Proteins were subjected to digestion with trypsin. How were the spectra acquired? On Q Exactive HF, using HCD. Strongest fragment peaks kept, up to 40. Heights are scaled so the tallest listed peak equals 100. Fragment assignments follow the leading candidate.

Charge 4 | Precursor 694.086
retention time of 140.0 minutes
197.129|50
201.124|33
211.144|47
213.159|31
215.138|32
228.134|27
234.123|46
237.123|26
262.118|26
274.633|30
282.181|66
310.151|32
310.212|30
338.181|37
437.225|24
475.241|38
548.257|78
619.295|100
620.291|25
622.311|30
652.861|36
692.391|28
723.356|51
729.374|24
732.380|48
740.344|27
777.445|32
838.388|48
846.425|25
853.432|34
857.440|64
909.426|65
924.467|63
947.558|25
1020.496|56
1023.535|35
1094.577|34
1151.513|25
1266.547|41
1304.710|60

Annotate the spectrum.
338.181 -> y2; 475.241 -> y3; 622.311 -> y4; 723.356 -> y5; 838.388 -> y6; 909.426 -> y7; 1151.513 -> y9; 1266.547 -> y10; 729.374 -> b6; 857.440 -> b7; 1020.496 -> b8

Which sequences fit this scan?
- KQEITEQYLNFLDNQADTFHYR [99%]